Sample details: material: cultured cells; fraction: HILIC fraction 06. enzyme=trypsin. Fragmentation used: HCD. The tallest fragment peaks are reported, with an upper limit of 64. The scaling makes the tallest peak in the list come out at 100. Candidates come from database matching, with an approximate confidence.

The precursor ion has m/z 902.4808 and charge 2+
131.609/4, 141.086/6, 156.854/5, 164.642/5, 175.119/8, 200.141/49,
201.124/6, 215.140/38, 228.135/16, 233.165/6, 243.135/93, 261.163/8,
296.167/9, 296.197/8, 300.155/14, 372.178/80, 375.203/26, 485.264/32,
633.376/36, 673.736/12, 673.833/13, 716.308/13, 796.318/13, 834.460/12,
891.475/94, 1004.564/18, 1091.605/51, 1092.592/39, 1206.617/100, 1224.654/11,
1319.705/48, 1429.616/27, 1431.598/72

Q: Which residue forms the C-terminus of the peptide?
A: Residue: arginine (R).

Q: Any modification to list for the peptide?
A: Negative.

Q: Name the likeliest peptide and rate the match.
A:
1. LEELIDSLGSNPFLTR, probability 0.99

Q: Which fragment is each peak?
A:
m/z 175.12: y1
m/z 633.38: y5
m/z 834.46: y7
m/z 891.48: y8
m/z 1004.56: y9
m/z 1091.61: y10
m/z 1206.62: y11
m/z 1319.71: y12
m/z 243.14: b2
m/z 372.18: b3
m/z 485.26: b4
m/z 215.14: a2
m/z 201.12: internal-SL
m/z 233.17: internal-FL-28
m/z 261.16: internal-FL